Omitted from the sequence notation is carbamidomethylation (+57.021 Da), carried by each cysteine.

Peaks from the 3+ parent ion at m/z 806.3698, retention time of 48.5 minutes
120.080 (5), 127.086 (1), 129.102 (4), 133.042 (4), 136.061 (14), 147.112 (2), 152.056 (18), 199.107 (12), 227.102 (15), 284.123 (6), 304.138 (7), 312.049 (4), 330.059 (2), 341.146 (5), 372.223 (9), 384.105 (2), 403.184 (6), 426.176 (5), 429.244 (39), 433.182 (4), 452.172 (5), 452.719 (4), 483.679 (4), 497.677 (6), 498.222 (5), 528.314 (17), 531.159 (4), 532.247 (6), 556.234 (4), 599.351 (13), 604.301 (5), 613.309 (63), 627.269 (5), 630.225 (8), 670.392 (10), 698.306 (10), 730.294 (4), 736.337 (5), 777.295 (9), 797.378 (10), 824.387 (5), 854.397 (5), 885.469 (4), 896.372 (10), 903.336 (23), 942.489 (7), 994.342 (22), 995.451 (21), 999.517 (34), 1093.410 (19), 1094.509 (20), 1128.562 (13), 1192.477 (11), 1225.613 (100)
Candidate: S(ph)PHEVFGCVVPEGGSQAAVGPQK
Confidence in the match: high
Runners-up: nothing close
Modified residues: phosphorylation on S1
Formula: C101H158N29O36PS
Theoretical neutral mass: 2416.0883 Da
Precursor error: -0.3 ppm
Share of listed intensity explained: 78%
Fragment annotation: 120.08 -> Imm-F, 129.10 -> y1-H2O, 133.04 -> Imm-C(cam), 147.11 -> y1, 199.11 -> PE-CO internal, 227.10 -> PE internal, 284.12 -> PEG internal, 304.14 -> b3-H3PO4, 341.15 -> PEGG internal, 372.22 -> y3, 384.11 -> b3-H2O, 429.24 -> y4, 433.18 -> b4-H3PO4, 497.68 -> b8 2+, 498.22 -> b9-H3PO4 2+, 528.31 -> y5, 531.16 -> b4, 532.25 -> b5-H3PO4, 556.23 -> PEGGSQ internal, 599.35 -> y6, 604.30 -> y13-H2O 2+, 613.31 -> y13 2+, 630.23 -> b5, 670.39 -> y7, 736.34 -> b7-H3PO4, 777.30 -> b6, 885.47 -> y9, 896.37 -> b8-H3PO4, 942.49 -> y10, 994.34 -> b8, 999.52 -> y11, 1093.41 -> b9, 1094.51 -> b10-H3PO4, 1128.56 -> y12, 1192.48 -> b10, 1225.61 -> y13

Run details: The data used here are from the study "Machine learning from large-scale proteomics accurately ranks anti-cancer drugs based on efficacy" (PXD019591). Organism(s): Homo sapiens. The sample: material: cancer cell line. Cleavage enzyme: trypsin. MS/MS acquired on Q Exactive Plus.